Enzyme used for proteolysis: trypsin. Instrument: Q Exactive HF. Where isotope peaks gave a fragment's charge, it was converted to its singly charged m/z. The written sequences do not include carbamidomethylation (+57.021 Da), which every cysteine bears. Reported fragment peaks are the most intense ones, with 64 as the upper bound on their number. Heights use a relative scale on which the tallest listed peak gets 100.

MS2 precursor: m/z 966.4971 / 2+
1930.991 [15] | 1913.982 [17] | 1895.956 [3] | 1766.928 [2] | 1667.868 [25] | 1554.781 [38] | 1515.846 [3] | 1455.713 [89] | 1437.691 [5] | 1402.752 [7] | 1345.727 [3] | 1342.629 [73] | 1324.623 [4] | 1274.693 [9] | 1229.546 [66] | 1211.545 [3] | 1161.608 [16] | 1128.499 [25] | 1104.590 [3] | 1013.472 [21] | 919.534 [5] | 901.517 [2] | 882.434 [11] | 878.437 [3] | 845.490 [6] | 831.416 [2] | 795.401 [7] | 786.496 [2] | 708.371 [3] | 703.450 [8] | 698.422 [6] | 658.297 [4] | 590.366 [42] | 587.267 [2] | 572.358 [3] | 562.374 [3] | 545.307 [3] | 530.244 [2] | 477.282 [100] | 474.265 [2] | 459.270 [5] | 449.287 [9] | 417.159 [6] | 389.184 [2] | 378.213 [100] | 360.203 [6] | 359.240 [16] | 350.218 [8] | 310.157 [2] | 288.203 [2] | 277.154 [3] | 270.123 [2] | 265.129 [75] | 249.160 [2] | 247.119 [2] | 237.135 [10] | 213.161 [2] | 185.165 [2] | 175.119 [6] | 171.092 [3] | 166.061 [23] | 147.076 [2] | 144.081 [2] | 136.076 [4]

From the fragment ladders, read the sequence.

In neutral form, the 2+ precursor at m/z 966.4971 has a mass of 1930.980 Da.

y ladder as read from the C-terminus, with water plus a proton (19.018) as the base:
y1 175.119: +156.101 = R
y2 288.203: +113.084 = L/I
y3 359.240: +71.037 = A
y4 474.265: +115.025 = D
y5 545.307: +71.042 = A
y6 708.371: +163.064 = Y
y7 795.401: +87.030 = S
y8 882.434: +87.033 = S
y9 1013.472: +131.038 = M
y10 1128.499: +115.027 = D
y11 1229.546: +101.047 = T
y12 1342.629: +113.083 = L/I
y13 1455.713: +113.084 = L/I
y14 1554.781: +99.068 = V
y15 1667.868: +113.087 = L/I
y16 1766.928: +99.060 = V
Last y -> MH+ (whole peptide): 165.06 = H with the terminal +27.99

b series, N-terminal end first, starting from the mass of a proton (1.007):
b1 166.061: +165.054 = H with the terminal +27.99
b2 265.129: +99.068 = V
b3 378.213: +113.084 = L/I
b4 477.282: +99.069 = V
b5 590.366: +113.084 = L/I
b6 703.450: +113.084 = L/I

We match the spectrum to (+27.99)-HVLVILTDMSSYADALR, calculated mass 1930.982 Da. Telling L from I takes more than these masses.

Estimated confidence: 90%
Annotation: y1 175.119, y2 288.203, y3 359.240, y4 474.265, y5 545.307, y6 708.371, y7 795.401, y8 882.434, y9 1013.472, y10 1128.499, y11 1229.546, y12 1342.629, y13 1455.713, y14 1554.781, y15 1667.868, y16 1766.928, b1 166.061, b2 265.129, b3 378.213, b4 477.282, b5 590.366, b6 703.450, y11-H2O 1211.545, y12-H2O 1324.623, y13-H2O 1437.691, b2-H2O 247.119, b3-H2O 360.203, b4-H2O 459.270, b5-H2O 572.358, b8-H2O 901.517, a2 237.135, a3 350.218, a4 449.287, a5 562.374, VL-CO internal 185.165, VL internal 213.161, imm(Y) 136.076